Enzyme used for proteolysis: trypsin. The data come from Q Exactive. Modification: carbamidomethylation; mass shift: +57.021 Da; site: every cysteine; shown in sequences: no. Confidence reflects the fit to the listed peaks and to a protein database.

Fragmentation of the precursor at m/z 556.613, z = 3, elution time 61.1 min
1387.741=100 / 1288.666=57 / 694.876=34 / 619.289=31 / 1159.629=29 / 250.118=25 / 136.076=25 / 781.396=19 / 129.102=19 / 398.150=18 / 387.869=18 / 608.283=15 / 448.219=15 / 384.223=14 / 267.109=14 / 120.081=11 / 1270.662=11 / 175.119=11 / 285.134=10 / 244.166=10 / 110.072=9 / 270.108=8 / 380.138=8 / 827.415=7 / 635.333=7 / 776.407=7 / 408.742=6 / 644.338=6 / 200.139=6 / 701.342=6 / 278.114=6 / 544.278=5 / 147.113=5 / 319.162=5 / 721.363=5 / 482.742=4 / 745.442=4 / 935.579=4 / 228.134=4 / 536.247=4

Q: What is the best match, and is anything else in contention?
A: EHMPIINTLGNPGM[+15.9949]K (0.99)

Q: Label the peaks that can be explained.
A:
mz,ion
147.113,y1
448.219,y4
619.289,y6
1270.662,y12
267.109,b2
398.150,b3
608.283,b5
721.363,b6
129.102,y1-18
384.223,y4-64
380.138,b3-18
110.072,imm. H

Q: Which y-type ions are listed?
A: y1, y4, y6 and y12.

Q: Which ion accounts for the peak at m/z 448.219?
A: m/z 448.219 corresponds to y4, i.e. the last 4 residues (PGMK), charge 1+.

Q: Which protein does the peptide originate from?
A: Dynein axonemal heavy chain 7 (Dhc36C, A0A6H2EJG3), residues 825 to 839.